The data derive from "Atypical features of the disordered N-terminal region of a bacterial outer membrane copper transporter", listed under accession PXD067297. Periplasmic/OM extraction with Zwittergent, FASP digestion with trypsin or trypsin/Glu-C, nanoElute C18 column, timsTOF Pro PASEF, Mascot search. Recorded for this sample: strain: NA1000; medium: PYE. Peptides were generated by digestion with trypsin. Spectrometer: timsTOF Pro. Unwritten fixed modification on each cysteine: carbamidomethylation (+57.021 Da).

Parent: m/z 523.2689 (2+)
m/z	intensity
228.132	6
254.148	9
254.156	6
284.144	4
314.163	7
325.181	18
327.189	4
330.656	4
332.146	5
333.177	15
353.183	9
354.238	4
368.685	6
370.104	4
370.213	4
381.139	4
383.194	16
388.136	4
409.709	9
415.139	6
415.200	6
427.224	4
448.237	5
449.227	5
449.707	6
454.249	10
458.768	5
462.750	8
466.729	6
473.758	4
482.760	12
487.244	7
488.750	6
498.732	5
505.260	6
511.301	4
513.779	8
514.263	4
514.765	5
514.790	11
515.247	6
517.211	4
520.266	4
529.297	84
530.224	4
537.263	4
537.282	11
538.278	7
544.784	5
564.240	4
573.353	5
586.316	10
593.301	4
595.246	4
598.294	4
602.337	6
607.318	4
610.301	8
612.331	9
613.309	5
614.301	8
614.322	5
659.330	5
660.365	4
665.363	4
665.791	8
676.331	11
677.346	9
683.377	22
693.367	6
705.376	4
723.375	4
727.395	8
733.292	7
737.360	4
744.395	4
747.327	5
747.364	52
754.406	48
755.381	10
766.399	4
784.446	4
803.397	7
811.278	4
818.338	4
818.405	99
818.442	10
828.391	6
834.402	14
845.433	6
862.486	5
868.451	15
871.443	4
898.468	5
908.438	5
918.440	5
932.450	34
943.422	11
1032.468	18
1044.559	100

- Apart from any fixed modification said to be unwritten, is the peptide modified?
  Yes, the following: oxidation on M5.

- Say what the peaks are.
  333.177 y3, 529.297 y5, 676.331 y6, 747.364 y7, 818.405 y8, 409.709 y8(2+), 932.450 y9, 466.729 y9(2+), 228.132 b2, 370.213 b4, 614.301 b6, 612.331 y6-CH4SO, 754.406 y8-CH4SO, 868.451 y9-CH4SO, 353.183 b4-NH3, 766.399 b8-H2O, 514.263 prec-H2O(2+), 514.765 prec-NH3(2+), 383.194 PVAD internal, 415.200 AM(+15.99)PV internal

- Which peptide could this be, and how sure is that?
  INAAM(+15.99)PVADK - 99%

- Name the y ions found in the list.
  y3, y5, y6, y7, y8 and y9.

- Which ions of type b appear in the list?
  b2, b4 and b6.